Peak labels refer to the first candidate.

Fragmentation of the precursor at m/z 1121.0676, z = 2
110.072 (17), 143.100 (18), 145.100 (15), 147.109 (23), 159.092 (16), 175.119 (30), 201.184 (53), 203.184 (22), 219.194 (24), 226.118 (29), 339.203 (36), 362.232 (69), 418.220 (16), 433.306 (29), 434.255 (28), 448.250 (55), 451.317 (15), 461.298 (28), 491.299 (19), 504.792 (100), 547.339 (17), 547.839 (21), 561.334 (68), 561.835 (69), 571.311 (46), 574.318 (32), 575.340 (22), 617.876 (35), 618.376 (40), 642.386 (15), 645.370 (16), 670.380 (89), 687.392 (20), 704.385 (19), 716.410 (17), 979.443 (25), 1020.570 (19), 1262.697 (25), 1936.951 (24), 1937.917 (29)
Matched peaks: y1 +R at 175.119; y3 +WG at 418.220; y5 +GV at 574.318; y6 +L at 687.392; y9 +SFV at 1020.570; y11 +IE at 1262.697; b1 +(+304.21)-G at 362.232; b2 +V at 461.298; b3 +N at 575.340; b4 +E at 704.385; b6 +C(+57.02)D at 979.443; y6-NH3 at 670.380; a2 at 433.306; W immonium at 159.092
Ranked matches:
* (+304.21)-GVNEC(+57.02)DIESFVLGVWGR - very strong
Modified residues: an iTRAQ 8-plex tag on the N-terminus and carbamidomethylation on C5 | Elemental formula: C92[13C]7H153N26[15N]O30S | Monoisotopic mass: 2240.1203 Da | Precursor error: +0.2 ppm | Matched intensity: 34% | Cleavages seen: 10 of 16 | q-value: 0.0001 | Protein: Tubulointerstitial nephritis antigen-like (TINAGL1, Q9GZM7) | Species: Homo sapiens | Precursor neutral mass: 2240.121 Da

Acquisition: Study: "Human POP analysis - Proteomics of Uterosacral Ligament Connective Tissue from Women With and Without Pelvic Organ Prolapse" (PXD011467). Biological source: Homo sapiens. Sample details: material: uterosacral ligament connective tissue. The protease used was trypsin. Acquired on Q Exactive.